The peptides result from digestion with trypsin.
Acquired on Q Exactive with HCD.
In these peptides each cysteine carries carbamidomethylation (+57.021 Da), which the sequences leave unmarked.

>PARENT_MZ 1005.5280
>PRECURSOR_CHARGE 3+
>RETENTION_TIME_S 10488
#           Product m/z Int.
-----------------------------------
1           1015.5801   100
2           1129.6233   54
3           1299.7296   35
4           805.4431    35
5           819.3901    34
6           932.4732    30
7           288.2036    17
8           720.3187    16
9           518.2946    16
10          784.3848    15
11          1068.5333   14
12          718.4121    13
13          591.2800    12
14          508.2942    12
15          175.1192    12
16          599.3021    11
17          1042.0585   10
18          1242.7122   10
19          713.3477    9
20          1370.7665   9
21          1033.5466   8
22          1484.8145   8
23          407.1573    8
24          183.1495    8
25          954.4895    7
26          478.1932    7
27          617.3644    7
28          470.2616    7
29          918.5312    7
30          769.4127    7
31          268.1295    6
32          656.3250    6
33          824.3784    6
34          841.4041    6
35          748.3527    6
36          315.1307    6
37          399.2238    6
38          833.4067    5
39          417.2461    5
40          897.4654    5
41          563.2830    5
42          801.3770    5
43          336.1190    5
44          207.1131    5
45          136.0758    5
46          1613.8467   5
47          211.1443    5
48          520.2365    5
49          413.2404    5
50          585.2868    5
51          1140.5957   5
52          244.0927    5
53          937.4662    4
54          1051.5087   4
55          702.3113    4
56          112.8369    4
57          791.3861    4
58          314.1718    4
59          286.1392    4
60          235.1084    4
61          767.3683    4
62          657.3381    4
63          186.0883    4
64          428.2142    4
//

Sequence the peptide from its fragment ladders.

With a charge of 3+, the precursor at m/z 1005.5280 amounts to 3013.562 Da as a neutral molecule.

The y ladder begins at 19.018 (water plus a proton) and is read from the C-terminus:
y1 175.1192: +156.1014 = R
y2 288.2036: +113.0844 = L/I
y3 417.2461: +129.0425 = E
y4 518.2946: +101.0485 = T
y5 617.3644: +99.0698 = V
y6 718.4121: +101.0477 = T
y7 805.4431: +87.0310 = S
y8 918.5312: +113.0881 = L/I
y9 1015.5801: +97.0489 = P
y10 1129.6233: +114.0432 = N
y11 1242.7122: +113.0889 = L/I
y12 1299.7296: +57.0174 = G
y13 1370.7665: +71.0369 = A
y14 1484.8145: +114.0480 = N
y15 1613.8467: +129.0322 = E
Step from the last y ion to MH+: 1400.72 = residues not identified by this step

The b series goes from the N-terminus, and its starting value is a proton (1.007):
b2 235.1084: +234.1011 = a gap that fits A + Y, or F + S, or H + P (order open)
b4 407.1573: +172.0489 = a gap that fits D + G (order open)
b5 478.1932: +71.0359 = A
b6 591.2800: +113.0868 = L/I
b7 720.3187: +129.0387 = E
b8 819.3901: +99.0714 = V
b9 932.4732: +113.0831 = L/I

Between the cleavages of b 932.4732 and y 1613.8467, by the precursor mass: 469.26 = residues not identified by this step

Result: <234.1011><172.0489>ALEVL<469.26>ENAGLNPLSTVTELR, incomplete where a mass is shown. L stands for leucine or isoleucine, which have the same mass.

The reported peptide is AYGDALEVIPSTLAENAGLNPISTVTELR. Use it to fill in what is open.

AY accounts for the 234.1011 gap (calc. 234.100).
GD accounts for the 172.0489 gap (calc. 172.048).
PSTLA accounts for the 469.26 gap (calc. 469.254).
Whole peptide: calculated 3013.561 Da, measured 3013.562.

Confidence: 99%
Assignments:
175.12: y(1)
288.20: y(2)
417.25: y(3)
518.29: y(4)
617.36: y(5)
718.41: y(6)
805.44: y(7)
918.53: y(8)
1015.58: y(9)
508.29: y(9)++
1129.62: y(10)
1242.71: y(11)
1299.73: y(12)
1370.77: y(13)
1484.81: y(14)
1613.85: y(15)
1042.06: y(20)++
235.11: b(2)
407.16: b(4)
478.19: b(5)
591.28: b(6)
720.32: b(7)
819.39: b(8)
932.47: b(9)
1033.55: y(20)-NH3++
702.31: b(7)-H2O
801.38: b(8)-H2O
207.11: a(2)
563.28: a(6)
183.15: int(IP-CO)
186.09: int(NA)
211.14: int(IP)
244.09: int(EN)
268.13: int(PST-H2O)
286.14: int(PST)
314.17: int(ALE)
315.13: int(AEN)
336.12: int(YGD)
399.22: int(IPST)
413.24: int(ALEV)
428.21: int(LAEN)
470.26: int(PSTLA)
599.30: int(PSTLAE)
136.08: Imm-Y